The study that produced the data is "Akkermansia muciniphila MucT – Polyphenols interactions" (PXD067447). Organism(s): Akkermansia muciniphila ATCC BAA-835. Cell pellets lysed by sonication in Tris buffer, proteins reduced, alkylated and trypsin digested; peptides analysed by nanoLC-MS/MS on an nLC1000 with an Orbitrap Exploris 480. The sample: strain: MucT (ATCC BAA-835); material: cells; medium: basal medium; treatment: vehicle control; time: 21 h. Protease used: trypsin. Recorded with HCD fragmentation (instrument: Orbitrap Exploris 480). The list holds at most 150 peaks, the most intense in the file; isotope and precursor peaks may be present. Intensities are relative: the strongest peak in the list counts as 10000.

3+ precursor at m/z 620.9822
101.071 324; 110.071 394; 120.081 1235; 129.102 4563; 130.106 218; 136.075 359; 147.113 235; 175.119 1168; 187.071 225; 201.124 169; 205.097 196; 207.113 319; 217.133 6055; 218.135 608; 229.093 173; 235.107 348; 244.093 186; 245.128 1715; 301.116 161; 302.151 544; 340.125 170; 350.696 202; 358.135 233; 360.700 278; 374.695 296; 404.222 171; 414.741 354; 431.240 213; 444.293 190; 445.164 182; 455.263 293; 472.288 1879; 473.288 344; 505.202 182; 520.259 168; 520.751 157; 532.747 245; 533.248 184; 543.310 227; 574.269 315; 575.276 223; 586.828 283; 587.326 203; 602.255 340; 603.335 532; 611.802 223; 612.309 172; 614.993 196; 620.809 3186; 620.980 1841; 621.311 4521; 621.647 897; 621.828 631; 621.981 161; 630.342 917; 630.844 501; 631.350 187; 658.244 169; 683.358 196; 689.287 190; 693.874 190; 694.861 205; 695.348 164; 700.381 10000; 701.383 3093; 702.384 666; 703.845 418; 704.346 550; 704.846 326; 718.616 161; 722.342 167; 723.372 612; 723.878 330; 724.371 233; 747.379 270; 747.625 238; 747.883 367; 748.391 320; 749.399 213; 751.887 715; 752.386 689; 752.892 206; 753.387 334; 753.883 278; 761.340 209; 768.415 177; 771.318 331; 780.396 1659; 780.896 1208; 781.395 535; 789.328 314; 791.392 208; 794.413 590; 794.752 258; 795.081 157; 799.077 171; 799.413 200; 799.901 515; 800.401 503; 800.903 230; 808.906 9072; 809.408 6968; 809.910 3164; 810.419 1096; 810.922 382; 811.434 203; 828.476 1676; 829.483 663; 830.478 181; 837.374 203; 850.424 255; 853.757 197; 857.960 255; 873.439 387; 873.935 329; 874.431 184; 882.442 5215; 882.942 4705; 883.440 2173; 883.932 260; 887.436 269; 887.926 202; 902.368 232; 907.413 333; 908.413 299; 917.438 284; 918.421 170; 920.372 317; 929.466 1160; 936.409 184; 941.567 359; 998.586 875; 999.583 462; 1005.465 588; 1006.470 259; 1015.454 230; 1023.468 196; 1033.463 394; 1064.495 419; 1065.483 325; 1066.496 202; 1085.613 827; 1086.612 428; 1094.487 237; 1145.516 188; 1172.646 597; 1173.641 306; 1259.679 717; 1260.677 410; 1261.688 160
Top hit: PFGGGGESSSGLKPMPSIR [0.99]
Formula: C80H129N23O26S
Theoretical neutral mass: 1859.9200 Da
Error: +2.6 ppm
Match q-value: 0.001
Precursor neutral mass: 1859.925 Da
Termini: one end was not made by the enzyme
Assignments: {"175.12": "y1", "472.29": "y4", "603.34": "y5", "700.38": "y6", "350.70": "y6^2", "828.48": "y7", "414.74": "y7^2", "941.57": "y8", "998.59": "y9", "1085.61": "y10", "543.31": "y10^2", "1172.65": "y11", "586.83": "y11^2", "1259.68": "y12", "630.34": "y12^2", "694.86": "y13^2", "723.37": "y14^2", "751.89": "y15^2", "780.40": "y16^2", "808.91": "y17^2", "882.44": "y18^2", "245.13": "b2", "302.15": "b3", "602.26": "b7", "689.29": "b8", "920.37": "b11", "1033.46": "b12", "455.26": "y4-NH3", "683.36": "y6-NH3", "799.90": "y17-H2O^2", "873.44": "y18-H2O^2", "902.37": "b11-H2O", "1015.45": "b12-H2O", "217.13": "a2", "1005.47": "a12", "620.98": "prec^3", "187.07": "GE internal", "201.12": "SI internal", "205.10": "FG internal", "229.09": "GGGG internal", "244.09": "GGE internal", "301.12": "GGGE internal", "120.08": "imm. F", "218.14": "a2 iso1", "473.29": "y4 iso1", "587.33": "y11^2 iso1", "630.84": "y12^2 iso1", "631.35": "y12^2 iso2", "701.38": "y6 iso1", "702.38": "y6 iso2", "723.88": "y14^2 iso1", "752.39": "y15^2 iso1", "752.89": "y15^2 iso2", "753.39": "y15^2 iso3", "780.90": "y16^2 iso1", "781.40": "y16^2 iso2", "800.40": "y17-H2O^2 iso1", "800.90": "y17-H2O^2 iso2", "809.41": "y17^2 iso1", "809.91": "y17^2 iso2", "810.42": "y17^2 iso3", "829.48": "y7 iso1", "873.94": "y18-H2O^2 iso1", "874.43": "y18-H2O^2 iso2", "882.94": "y18^2 iso1", "883.44": "y18^2 iso2", "999.58": "y9 iso1", "1006.47": "a12 iso1", "1086.61": "y10 iso1", "1173.64": "y11 iso1", "1260.68": "y12 iso1", "1261.69": "y12 iso2"}